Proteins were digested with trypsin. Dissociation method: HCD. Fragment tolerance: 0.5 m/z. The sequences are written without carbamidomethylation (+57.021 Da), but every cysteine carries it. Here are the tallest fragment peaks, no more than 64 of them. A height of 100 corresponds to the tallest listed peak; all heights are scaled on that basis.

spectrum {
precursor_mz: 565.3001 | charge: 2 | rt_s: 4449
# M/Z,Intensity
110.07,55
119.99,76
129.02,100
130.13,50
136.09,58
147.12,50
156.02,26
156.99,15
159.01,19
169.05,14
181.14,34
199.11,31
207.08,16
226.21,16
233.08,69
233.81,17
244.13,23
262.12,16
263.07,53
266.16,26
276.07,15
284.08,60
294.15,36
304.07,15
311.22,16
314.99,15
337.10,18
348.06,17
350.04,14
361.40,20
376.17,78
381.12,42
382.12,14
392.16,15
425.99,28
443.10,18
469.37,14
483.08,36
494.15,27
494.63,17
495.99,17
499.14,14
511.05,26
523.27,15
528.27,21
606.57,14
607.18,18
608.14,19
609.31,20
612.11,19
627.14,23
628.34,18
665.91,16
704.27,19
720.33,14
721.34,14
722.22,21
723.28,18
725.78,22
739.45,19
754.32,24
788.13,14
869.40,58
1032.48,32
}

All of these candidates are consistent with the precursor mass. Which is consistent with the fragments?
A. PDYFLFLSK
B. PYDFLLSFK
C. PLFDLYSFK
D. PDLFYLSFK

B: PYDFLLSFK. Series b and y, matched ions: 9 for A, 11 for B, 4 for C and 5 for D.

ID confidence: near certain
Peak annotations:
119.99,F immonium
129.02,y1-H2O
136.09,Y immonium
147.12,y1
233.08,a2
276.07,y2-H2O
294.15,y2
348.06,a3
376.17,b3
381.12,y3
382.12,y3 isotope
494.15,y4
523.27,b4
607.18,y5
721.34,a6
754.32,y6
869.40,y7
1032.48,y8